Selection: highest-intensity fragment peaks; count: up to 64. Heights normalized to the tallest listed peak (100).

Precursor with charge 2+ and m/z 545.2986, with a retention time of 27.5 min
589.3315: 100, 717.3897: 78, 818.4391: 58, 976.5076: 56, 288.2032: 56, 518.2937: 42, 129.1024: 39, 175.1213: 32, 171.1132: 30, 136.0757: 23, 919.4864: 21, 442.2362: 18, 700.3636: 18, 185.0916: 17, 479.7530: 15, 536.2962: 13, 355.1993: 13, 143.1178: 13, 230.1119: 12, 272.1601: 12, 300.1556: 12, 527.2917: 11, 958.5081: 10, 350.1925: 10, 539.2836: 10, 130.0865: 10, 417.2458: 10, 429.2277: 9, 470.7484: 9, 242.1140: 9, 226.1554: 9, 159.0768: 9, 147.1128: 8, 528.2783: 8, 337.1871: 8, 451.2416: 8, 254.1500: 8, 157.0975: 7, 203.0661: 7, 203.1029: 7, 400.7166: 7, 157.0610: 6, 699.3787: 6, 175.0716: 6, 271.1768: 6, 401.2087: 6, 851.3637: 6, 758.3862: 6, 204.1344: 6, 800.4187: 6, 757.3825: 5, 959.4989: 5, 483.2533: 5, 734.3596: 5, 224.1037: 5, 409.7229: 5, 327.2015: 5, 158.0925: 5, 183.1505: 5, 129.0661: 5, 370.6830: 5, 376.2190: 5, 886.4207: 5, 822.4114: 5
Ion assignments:
* 589.33 = y5
* 717.39 = y6
* 818.44 = y7
* 976.51 = y9
* 288.20 = y2
* 518.29 = y4
* 175.12 = y1
* 171.11 = b2
* 919.49 = y8
* 700.36 = y6-NH3
* 185.09 = internal TT-H2O
* 479.75 = y9-H2O++
* 536.30 = p-H2O++
* 355.20 = b4-H2O
* 143.12 = a2
* 230.11 = internal TQ
* 272.16 = b3
* 350.19 = y6-H2O++
* 417.25 = y3
* 159.08 = internal GT
* 451.24 = y8-H2O++
* 254.15 = b3-H2O
* 203.10 = internal TT
* 400.72 = y7-H2O++
* 699.38 = y6-H2O
* 271.18 = y2-NH3
* 401.21 = y7-NH3++
* 483.25 = b5-H2O
* 409.72 = y7++
* 158.09 = y1-NH3
Proposed peptides:
- LGTTQATQ[Deamidated]LR (prob. 99%)
Error: +0.1 ppm | Bond coverage: 9 of 9 | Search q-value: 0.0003 | Protein: B30.2/SPRY domain-containing protein (si:ch211-14a17.10, A0A8P4GA14) | Residues: 889-898 | Precursor neutral mass: 1088.583 Da

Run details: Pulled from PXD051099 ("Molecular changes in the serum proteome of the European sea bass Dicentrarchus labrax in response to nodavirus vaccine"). The sample material stems from Dicentrarchus labrax. Conditions of this sample: material: blood serum. enzyme=trypsin. Data acquired on Orbitrap Exploris 480.